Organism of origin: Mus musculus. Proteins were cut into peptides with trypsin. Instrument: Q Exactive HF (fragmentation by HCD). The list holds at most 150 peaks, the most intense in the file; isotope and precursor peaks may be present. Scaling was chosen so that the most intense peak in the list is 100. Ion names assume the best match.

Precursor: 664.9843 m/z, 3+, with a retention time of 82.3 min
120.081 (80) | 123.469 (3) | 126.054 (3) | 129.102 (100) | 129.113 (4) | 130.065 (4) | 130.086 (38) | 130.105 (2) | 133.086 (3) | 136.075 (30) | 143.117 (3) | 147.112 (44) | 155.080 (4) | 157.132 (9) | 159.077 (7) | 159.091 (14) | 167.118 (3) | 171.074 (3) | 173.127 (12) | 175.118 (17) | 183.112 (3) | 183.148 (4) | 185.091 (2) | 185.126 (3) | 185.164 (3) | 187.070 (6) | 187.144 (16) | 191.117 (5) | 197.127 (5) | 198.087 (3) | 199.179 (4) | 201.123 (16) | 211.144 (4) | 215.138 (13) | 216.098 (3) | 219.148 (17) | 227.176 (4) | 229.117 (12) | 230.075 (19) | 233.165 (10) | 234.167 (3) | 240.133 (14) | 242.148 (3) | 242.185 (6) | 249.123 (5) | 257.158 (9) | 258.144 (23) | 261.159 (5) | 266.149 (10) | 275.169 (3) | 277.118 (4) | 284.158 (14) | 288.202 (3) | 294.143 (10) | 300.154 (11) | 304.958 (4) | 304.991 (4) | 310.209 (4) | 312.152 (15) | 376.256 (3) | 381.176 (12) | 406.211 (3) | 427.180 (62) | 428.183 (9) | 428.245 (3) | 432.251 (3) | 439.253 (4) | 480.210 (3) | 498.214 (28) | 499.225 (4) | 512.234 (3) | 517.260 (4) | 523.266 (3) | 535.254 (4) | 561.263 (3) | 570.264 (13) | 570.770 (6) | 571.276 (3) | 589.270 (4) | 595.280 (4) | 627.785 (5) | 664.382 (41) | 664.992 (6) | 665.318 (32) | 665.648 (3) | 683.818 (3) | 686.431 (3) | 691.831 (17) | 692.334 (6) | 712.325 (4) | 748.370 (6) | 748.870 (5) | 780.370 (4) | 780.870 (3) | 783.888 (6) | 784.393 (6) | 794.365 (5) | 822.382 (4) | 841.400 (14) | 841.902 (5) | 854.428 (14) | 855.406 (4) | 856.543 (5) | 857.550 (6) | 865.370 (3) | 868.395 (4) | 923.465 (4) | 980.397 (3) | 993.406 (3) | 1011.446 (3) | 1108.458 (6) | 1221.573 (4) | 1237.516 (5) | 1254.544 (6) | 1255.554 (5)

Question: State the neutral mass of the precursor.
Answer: It comes to 1991.931 Da, via (m/z − 1.00728) × 3.

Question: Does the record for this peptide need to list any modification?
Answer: Yes. Mods: cyclisation to pyroglutamate on the N-terminus.

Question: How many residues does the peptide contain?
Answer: 16 residues in total.

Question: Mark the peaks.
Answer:
mz,ion
129.102,y(1)-H2O
120.081,imm. F
427.180,b(4)
147.112,y(1)
130.086,y(1)-NH3
498.214,b(5)
258.144,y(2)-NH3
691.831,y(10)++
201.123,internal SI
312.152,b(3)
159.091,imm. W
854.428,b(8)
284.158,a(3)
841.400,y(13)++
570.264,y(8)++
229.117,internal ID
173.127,internal SI-CO
300.154,internal IDA
294.143,b(3)-H2O
157.132,internal AL-CO
257.158,y(2)-H2O
428.183,b(4) isotope
159.077,internal DA-CO
187.070,internal DA
748.370,y(11)++
692.334,y(10)++ isotope
784.393,y(12)++ isotope
242.185,internal LK
570.770,y(8)++ isotope
783.888,y(12)++
1254.544,y(9)
841.902,y(13)++ isotope
794.365,b(13)++
748.870,y(11)++ isotope
1255.554,y(9) isotope
1237.516,y(9)-NH3
627.785,y(9)++
535.254,y(4)
129.113,imm. R
428.245,internal DALK
275.169,y(2)
406.211,y(3)
561.263,y(8)-H2O++
183.112,internal SI-H2O
571.276,y(8)++ 2nd isotope
185.126,internal AL
171.074,a(2)
480.210,b(5)-H2O
512.234,b(9)-NH3++

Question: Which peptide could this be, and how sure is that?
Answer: (-17.03)-QSIDALKDWFRDEMQK
Posterior probability: 99%

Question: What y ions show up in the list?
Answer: y1, y2, y3, y4, y8, y9, y10, y11, y12 and y13.

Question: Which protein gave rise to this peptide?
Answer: Eukaryotic translation initiation factor 5B (Eif5b, Q05D44), residues 1185 to 1200.

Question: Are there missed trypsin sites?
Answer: 2, located after K7 and R11.